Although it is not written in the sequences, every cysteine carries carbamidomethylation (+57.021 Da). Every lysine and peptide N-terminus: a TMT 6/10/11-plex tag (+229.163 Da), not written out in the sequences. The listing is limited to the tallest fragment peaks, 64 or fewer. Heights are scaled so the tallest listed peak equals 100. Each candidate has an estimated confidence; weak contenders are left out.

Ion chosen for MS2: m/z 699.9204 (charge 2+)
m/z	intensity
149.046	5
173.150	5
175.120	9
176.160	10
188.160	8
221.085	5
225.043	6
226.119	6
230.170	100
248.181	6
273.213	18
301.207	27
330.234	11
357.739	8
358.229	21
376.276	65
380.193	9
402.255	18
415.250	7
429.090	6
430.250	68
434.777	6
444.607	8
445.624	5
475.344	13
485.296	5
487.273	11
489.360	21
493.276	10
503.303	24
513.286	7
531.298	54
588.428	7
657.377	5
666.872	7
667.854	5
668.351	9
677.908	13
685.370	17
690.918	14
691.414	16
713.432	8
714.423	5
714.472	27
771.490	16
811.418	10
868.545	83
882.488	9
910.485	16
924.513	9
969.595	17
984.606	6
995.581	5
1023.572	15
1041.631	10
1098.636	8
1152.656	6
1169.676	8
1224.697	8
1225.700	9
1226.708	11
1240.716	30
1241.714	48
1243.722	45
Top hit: AETPGPQIK - 0.99
Elemental formula: C57[13C]8H109N13[15N]2O18
Calculated mass: 1397.8284 Da
Precursor mass error: -1.5 ppm
Intensity explained: 64%
Cleavages seen: 7 of 8
Protein match: Nuclear migration protein nudC (Nudc, Q63525)
Protein positions: 97-105
Organism: Rattus norvegicus
Explained peaks:
149.046	5	unassigned
173.150	5	unassigned
175.120	9	unassigned
176.160	10	unassigned
188.160	8	unassigned
221.085	5	unassigned
225.043	6	unassigned
226.119	6	internal PQ
230.170	100	tag ion
248.181	6	unassigned
273.213	18	a1
301.207	27	b1
330.234	11	unassigned
357.739	8	y4++
358.229	21	unassigned
376.276	65	y1
380.193	9	internal PGPQ
402.255	18	a2
415.250	7	unassigned
429.090	6	unassigned
430.250	68	b2
434.777	6	y6++
444.607	8	unassigned
445.624	5	unassigned
475.344	13	unassigned
485.296	5	y7++
487.273	11	unassigned
489.360	21	y2
493.276	10	internal PGPQI
503.303	24	a3
513.286	7	b3-H2O
531.298	54	b3
588.428	7	unassigned
657.377	5	a5
666.872	7	unassigned
667.854	5	unassigned
668.351	9	unassigned
677.908	13	unassigned
685.370	17	b5
690.918	14	p-H2O++
691.414	16	p-NH3++
713.432	8	unassigned
714.423	5	unassigned
714.472	27	y4
771.490	16	y5
811.418	10	unassigned
868.545	83	y6
882.488	9	a7
910.485	16	b7
924.513	9	unassigned
969.595	17	y7
984.606	6	unassigned
995.581	5	unassigned
1023.572	15	b8
1041.631	10	unassigned
1098.636	8	y8
1152.656	6	unassigned
1169.676	8	unassigned
1224.697	8	unassigned
1225.700	9	unassigned
1226.708	11	unassigned
1240.716	30	unassigned
1241.714	48	unassigned
1243.722	45	unassigned

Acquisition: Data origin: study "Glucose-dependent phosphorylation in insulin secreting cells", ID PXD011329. Taxonomy: Rattus norvegicus. The digestion used trypsin. Instrument: LTQ Orbitrap Elite.